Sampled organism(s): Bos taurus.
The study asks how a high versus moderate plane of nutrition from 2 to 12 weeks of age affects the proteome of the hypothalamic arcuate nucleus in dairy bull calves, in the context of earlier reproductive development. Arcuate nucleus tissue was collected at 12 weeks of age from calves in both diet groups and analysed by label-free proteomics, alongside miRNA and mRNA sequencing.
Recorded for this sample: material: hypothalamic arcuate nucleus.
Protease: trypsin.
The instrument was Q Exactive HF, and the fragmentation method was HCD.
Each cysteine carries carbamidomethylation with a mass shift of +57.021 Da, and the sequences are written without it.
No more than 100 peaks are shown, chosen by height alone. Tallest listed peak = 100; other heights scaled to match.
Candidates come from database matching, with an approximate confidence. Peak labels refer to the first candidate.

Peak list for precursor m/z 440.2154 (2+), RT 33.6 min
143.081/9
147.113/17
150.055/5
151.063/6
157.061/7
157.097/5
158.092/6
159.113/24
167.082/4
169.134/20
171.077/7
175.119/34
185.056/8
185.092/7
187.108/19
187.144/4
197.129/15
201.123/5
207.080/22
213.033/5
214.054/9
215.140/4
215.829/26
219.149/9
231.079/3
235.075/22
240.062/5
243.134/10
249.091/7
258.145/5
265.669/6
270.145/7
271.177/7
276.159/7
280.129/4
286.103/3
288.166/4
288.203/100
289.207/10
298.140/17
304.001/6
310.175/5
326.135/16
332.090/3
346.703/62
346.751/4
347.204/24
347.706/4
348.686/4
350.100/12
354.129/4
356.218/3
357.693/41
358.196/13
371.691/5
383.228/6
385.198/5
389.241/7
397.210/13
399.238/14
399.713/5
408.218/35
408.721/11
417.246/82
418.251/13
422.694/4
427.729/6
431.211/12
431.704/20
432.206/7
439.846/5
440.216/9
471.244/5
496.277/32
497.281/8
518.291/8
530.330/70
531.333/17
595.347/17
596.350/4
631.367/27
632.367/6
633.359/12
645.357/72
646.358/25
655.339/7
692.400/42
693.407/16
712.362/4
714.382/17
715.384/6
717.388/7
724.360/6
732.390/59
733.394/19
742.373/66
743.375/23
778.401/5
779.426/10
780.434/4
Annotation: y(1) (175.119) | y(2) (288.203) | y(3) (417.246) | y(4) (530.330) | y(4)++ (265.669) | y(5) (645.357) | y(6) (732.390) | b(2) (235.075) | b(3) (350.100) | y(1)-NH3 (158.092) | y(2)-NH3 (271.177) | y(3)-H2O (399.238) | y(6)-H2O (714.382) | y(6)-H2O++ (357.693) | b(2)-CH4SO (171.077) | b(3)-CH4SO (286.103) | b(3)-H2O (332.090) | a(2) (207.080) | precursor-CH4SO++ (408.218) | precursor-H2O++ (431.211) | precursor-NH3++ (431.704) | precursor++ (440.216) | internal LE-CO (215.140) | internal LE (243.134) | internal LEL (356.218) | internal DLEL (471.244) | y(2) isotope (289.207) | y(6)-H2O++ isotope (358.196) | precursor-CH4SO++ isotope (408.721) | y(3) isotope (418.251) | precursor-NH3++ isotope (432.206) | y(4) isotope (531.333) | y(5) isotope (646.358) | y(6)-H2O isotope (715.384) | y(6) isotope (733.394)
Call: M[Oxidation]SDLELR
Reliability: almost certain, 99%
Modifications: oxidation on M1
Elemental formula: C35H62N10O14S
Cleavages seen: 6 of 6
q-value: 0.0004
Protein match: Vasopressin-neurophysin 2-copeptin (AVP, P01180)
Location: 33-39
Measured neutral mass: 878.416 Da
Cleavage: one end was not made by the enzyme
Order taken from the database: none